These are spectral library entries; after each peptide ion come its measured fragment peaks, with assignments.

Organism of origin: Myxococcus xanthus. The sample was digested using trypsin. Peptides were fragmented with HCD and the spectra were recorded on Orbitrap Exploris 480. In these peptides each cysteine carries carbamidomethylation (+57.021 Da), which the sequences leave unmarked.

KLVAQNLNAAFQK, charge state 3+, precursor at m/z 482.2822
```text
255.145[23],
257.124[13] (NAA internal),
257.161[11] (y2-18),
258.091[21],
258.144[22] (y2-17),
270.679[7] (b5(2+)),
273.157[7],
275.172[17] (y2),
276.101[23],
276.135[15],
276.169[9],
283.140[15],
288.203[28],
299.172[6] (VAQ internal),
301.151[7],
305.181[20],
318.182[7],
327.700[7] (b6(2+)),
329.164[14],
341.255[22] (b3),
347.172[11] (AFQ internal),
379.236[11],
384.241[6] (b7(2+)),
387.203[8],
389.250[15],
396.225[6] (y7(2+)),
403.227[16],
404.252[15],
412.294[17] (b4),
413.209[7],
416.749[7],
422.240[36] (y3),
429.320[13],
473.262[7],
473.764[9],
474.263[10],
493.276[34] (y4),
502.333[19],
524.255[14],
534.266[42],
540.350[28] (b5),
551.319[46],
564.314[35] (y5),
589.366[100],
619.351[8],
637.368[25] (b6-17),
642.358[6],
647.353[16],
654.393[53] (b6),
661.331[18] (y6-17),
664.402[88],
678.355[66] (y6),
688.438[19],
734.383[20],
763.472[15],
767.477[9] (b7),
775.469[34],
778.398[6],
779.400[11],
791.440[9] (y7),
814.487[8],
832.488[92],
850.468[8],
851.446[7]
```
Chance of being right: 0.99